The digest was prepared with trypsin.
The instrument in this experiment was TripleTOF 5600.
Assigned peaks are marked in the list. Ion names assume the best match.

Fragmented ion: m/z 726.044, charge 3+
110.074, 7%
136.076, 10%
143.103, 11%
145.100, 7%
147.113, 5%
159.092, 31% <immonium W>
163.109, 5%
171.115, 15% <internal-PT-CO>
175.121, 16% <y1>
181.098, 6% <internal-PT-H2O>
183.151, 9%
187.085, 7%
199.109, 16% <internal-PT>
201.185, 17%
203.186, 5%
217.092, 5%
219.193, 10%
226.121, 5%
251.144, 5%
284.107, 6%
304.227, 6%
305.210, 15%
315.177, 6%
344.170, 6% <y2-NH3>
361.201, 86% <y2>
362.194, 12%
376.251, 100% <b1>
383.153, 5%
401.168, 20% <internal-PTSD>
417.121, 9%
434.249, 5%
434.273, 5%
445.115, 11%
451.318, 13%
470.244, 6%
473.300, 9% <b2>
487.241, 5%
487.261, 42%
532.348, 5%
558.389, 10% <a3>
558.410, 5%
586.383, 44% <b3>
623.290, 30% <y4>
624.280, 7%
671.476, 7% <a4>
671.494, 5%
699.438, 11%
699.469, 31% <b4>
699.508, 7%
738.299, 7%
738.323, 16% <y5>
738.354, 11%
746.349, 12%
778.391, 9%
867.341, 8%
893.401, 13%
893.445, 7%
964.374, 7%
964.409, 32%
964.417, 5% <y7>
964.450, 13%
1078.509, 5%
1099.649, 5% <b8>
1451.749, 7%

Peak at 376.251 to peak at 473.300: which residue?
Gap 97.049: proline (P), residue mass 97.053.

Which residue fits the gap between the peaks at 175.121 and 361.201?
The separation is 186.080, consistent with tryptophan (W) at residue mass 186.079.

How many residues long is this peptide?
Peptide length = 16 residues.

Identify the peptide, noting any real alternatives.
[iTRAQ8plex]-APILPTSDLPEN[Deamidated]FDWR (prob. 0.95)

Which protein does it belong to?
Cysteine proteinase (Ahy_B06g079858, A0A444YGD5), residues 119 to 134.

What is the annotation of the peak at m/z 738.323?
The annotation at m/z 738.323 is y5, which stands for the last 5 residues (NFDWR), charge 1+.

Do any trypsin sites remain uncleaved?
Zero.